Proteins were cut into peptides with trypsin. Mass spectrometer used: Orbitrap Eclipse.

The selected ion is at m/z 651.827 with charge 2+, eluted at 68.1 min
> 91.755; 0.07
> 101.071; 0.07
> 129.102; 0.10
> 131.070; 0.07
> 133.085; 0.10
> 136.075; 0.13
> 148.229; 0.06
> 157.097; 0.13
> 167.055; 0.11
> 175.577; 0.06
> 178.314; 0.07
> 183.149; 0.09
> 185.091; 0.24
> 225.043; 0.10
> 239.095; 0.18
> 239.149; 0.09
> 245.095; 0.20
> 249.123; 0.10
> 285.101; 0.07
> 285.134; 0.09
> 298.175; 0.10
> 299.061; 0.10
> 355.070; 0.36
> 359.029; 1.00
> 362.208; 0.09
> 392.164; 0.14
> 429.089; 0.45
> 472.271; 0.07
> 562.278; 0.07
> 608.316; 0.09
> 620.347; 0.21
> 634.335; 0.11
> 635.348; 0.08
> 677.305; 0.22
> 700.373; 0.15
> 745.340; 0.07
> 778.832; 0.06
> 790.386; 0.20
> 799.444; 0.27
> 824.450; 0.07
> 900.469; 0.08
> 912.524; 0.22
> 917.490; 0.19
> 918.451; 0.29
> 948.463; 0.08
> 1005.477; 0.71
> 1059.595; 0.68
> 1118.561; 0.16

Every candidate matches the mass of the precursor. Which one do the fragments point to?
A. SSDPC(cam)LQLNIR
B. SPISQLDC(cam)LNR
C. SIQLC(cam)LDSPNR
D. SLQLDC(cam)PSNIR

Chosen: B (SPISQLDC(cam)LNR). Matching the b and y ions to the spectrum gives 1 for A, 9 for B, 1 for C and 1 for D.

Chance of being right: 99%
Peak assignments: 101.071 is imm Q | 157.097 is a2 | 185.091 is b2 | 298.175 is b3 | 562.278 is y4 | 608.316 is y10^2 | 677.305 is y5 | 790.386 is y6 | 918.451 is y7 | 1005.477 is y8 | 1118.561 is y9
Further peaks fit a co-eluting peptide: PM(ox)FIVNTNVPR/2 at m/z 652.34, with 245.095 is b2 | 392.164 is b3 | 700.373 is y6 | 799.444 is y7 | 912.524 is y8 | 1059.595 is y9